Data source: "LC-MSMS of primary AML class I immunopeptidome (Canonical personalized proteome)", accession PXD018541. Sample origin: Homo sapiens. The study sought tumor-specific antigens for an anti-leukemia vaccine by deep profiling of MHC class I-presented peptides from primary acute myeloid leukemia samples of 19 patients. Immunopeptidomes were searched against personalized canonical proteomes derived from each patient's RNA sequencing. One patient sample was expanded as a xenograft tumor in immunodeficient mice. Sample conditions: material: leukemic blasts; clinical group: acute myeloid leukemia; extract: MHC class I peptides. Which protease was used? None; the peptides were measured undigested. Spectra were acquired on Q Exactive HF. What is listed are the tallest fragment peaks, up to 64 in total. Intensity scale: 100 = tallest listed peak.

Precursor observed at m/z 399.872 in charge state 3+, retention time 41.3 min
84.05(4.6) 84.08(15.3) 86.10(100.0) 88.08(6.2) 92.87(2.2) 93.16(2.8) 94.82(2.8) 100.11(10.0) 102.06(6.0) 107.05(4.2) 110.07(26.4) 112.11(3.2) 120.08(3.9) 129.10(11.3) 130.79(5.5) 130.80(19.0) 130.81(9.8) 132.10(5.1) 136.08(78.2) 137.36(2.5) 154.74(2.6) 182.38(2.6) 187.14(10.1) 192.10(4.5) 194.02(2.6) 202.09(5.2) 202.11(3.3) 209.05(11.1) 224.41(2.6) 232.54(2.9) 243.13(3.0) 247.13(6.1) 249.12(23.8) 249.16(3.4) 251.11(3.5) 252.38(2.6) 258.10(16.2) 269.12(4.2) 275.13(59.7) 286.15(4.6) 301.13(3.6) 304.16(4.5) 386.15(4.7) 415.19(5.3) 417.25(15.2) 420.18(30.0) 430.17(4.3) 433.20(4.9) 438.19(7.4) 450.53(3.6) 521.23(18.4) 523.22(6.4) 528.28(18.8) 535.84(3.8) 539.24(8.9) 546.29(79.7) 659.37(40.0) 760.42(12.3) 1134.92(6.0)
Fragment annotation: 132.10: y(1) +L | 417.25: y(3) +RE | 546.29: y(4) +E | 659.37: y(5) +I | 760.42: y(6) +T | 275.13: b(2) +HH | 438.19: b(3) +Y | 539.24: b(4) +T | 243.13: y(2)-H2O | 528.28: y(4)-H2O | 420.18: b(3)-H2O | 521.23: b(4)-H2O | 247.13: a(2) | 286.15: int. ER | 301.13: int. HY | 415.19: int. ERE | 84.05: imm E-H2O | 86.10: imm L/I | 102.06: imm E | 110.07: imm H | 136.08: imm Y
Best match: HHYTIEREL
Estimated confidence: 99%
Other possibilities: none found
PTMs: none
Elemental formula: C53H80N16O16
Calculated monoisotopic mass: 1196.5938 Da
Explained intensity: 69%
Bonds covered: 6 of 8
Protein: Tyrosine-protein kinase SYK (SYK, P43405)
Position in protein: 62-70
Measured neutral mass: 1196.594 Da